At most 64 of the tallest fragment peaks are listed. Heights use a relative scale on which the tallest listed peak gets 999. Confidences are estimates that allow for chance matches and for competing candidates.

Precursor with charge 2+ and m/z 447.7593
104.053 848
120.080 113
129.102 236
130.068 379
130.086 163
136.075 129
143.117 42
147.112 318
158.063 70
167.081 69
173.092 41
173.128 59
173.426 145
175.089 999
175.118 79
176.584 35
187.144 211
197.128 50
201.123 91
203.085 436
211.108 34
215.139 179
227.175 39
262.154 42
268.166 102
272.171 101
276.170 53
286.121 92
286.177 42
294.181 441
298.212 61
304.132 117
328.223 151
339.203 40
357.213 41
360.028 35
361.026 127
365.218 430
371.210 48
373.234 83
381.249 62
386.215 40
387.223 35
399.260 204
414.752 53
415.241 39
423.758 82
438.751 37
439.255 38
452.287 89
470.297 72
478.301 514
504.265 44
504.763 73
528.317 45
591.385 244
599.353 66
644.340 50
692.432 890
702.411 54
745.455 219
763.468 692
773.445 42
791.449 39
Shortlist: {"MATILAFK": 0.99}
Calculated mass: 893.5045 Da | Error: -0.5 ppm | Backbone bonds with an ion: 7 of 7 | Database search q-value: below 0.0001 | Observed mass: 893.504 Da
Labelled peaks:
  104.053 imm. M
  120.080 imm. F
  129.102 y1-H2O
  130.086 y1-NH3
  147.112 y1
  173.092 internal-AT
  175.089 a2
  187.144 internal-TI-CO
  197.128 internal-TI-H2O
  203.085 b2
  215.139 internal-TI
  227.175 internal-IL
  268.166 internal-ATI-H2O
  276.170 y2-H2O
  286.121 b3-H2O
  286.177 internal-ATI
  294.181 y2
  298.212 internal-ILA
  304.132 b3
  328.223 internal-TIL
  365.218 y3
  373.234 y7-H2O^2+
  399.260 internal-ATIL
  438.751 precursor-H2O^2+
  439.255 precursor-H2O^2+ 13C
  478.301 y4
  591.385 y5
  692.432 y6
  745.455 y7-H2O
  763.468 y7

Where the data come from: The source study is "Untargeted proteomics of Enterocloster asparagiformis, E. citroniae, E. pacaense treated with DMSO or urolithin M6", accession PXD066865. The sample: material: cell lysate; treatment: vehicle (DMSO); time: 4 h. Digested with trypsin. The instrument used was Orbitrap Fusion.